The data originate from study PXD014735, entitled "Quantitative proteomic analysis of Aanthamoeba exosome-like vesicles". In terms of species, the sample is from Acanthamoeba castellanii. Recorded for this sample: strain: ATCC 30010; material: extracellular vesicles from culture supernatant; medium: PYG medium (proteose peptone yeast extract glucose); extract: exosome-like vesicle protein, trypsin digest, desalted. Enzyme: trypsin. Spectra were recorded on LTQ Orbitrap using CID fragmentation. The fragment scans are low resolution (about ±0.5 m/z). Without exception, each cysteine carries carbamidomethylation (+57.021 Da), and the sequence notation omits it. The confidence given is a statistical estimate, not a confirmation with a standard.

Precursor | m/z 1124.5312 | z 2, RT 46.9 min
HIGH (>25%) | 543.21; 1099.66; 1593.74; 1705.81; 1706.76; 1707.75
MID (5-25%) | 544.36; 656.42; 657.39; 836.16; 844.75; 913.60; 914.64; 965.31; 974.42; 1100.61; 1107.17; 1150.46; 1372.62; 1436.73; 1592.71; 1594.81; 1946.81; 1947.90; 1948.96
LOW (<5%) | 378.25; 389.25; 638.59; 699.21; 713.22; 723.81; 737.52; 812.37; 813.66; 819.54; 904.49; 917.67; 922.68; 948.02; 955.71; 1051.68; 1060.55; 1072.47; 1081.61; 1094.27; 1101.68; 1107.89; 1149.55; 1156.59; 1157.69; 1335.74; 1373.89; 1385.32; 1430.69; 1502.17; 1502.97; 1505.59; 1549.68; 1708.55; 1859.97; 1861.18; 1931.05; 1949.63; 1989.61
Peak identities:
  389.25 y4
  543.21 y6
  656.42 y7
  819.54 y8
  1149.55 y12
  1335.74 y13
  1436.73 y14
  1549.68 y15
  699.21 b6
  812.37 b7
  913.60 b8
  1099.66 b9
  1156.59 b10
  1372.62 b12
  1592.71 b14
  1705.81 b15
  1859.97 b17
  1946.81 b18
  974.42 b18^2
  1081.61 b9-18
  544.36 y6 M+1
  657.39 y7 M+1
  1100.61 b9 M+1
  1593.74 b14 M+1
  1947.90 b18 M+1
Matches:
#1 SRPTQELTWGSEGYLPGSPGE (0.99)
Mods: none
Chemical formula: C98H146N26O35
Monoisotopic mass: 2247.0444 Da
Cleavages seen: 11 of 20
Measured neutral mass: 2247.048 Da
Peptide ends: one end was not made by the enzyme
Order not fixed by the main ion series: S1-E6, S11-E12, P16-G17, P19-E21